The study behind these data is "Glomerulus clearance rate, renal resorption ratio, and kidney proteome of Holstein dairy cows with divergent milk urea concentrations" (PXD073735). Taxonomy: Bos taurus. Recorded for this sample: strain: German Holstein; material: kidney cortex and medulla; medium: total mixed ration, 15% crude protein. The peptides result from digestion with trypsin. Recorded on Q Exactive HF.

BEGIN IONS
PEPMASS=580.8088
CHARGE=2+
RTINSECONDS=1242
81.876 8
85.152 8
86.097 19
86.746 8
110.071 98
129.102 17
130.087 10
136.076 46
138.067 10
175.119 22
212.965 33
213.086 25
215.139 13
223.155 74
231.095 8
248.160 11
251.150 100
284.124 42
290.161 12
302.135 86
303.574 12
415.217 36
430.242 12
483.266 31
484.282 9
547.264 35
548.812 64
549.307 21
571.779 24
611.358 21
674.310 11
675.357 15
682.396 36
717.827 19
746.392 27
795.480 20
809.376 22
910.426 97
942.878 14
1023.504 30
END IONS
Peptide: (+42.01)-STALAKPQM(+15.99)R (very high)
Mass error: +1.0 ppm; Matched intensity: 36%; Cleavages seen: 6 of 9; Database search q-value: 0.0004; Organism: Bos taurus; Observed mass: 1159.603 Da; Order not fixed by the main ion series: S1-T2, P7-M9
Peak annotations: 86.10 = imm. L/I, 175.12 = y_1, 213.09 = b_2-H2O, 231.10 = b_2, 284.12 = b_3-H2O, 302.14 = b_3, 415.22 = b_4, 430.24 = y_7²⁺, 483.27 = y_4-CH4SO, 547.26 = y_4, 611.36 = y_5-CH4SO, 675.36 = y_5, 682.40 = y_6-CH4SO, 746.39 = y_6, 795.48 = y_7-CH4SO